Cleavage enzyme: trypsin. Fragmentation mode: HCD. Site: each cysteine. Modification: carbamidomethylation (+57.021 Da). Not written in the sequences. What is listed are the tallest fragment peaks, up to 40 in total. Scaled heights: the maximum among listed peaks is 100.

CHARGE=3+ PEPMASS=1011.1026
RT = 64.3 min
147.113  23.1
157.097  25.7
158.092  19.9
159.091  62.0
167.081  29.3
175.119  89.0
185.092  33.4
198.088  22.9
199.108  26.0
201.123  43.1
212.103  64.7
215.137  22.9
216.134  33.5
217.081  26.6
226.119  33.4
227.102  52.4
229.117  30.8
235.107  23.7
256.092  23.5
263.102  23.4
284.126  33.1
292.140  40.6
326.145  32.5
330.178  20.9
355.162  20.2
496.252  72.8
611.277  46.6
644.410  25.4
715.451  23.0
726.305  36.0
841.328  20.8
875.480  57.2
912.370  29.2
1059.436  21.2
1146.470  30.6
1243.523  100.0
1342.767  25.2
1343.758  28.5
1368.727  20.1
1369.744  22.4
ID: SKNPADSAFDFTSDASFPSFADDDSSFR (highly likely)
Modifications: none | Formula: C132H183N33O50 | Theoretical neutral mass: 3030.2792 Da | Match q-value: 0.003
Explained peaks:
147.113  23.1 ?
157.097  25.7 ?
158.092  19.9 y1-NH3
159.091  62.0 ?
167.081  29.3 ?
175.119  89.0 y1
185.092  33.4 ?
198.088  22.9 ?
199.108  26.0 b2-NH3
201.123  43.1 ?
212.103  64.7 ?
215.137  22.9 ?
216.134  33.5 b2
217.081  26.6 ?
226.119  33.4 ?
227.102  52.4 ?
229.117  30.8 ?
235.107  23.7 ?
256.092  23.5 ?
263.102  23.4 ?
284.126  33.1 PAD internal
292.140  40.6 ?
326.145  32.5 ?
330.178  20.9 b3
355.162  20.2 ?
496.252  72.8 y4
611.277  46.6 y5
644.410  25.4 ?
715.451  23.0 ?
726.305  36.0 y6
841.328  20.8 y7
875.480  57.2 ?
912.370  29.2 y8
1059.436  21.2 y9
1146.470  30.6 y10
1243.523  100.0 y11
1342.767  25.2 ?
1343.758  28.5 ?
1368.727  20.1 ?
1369.744  22.4 ?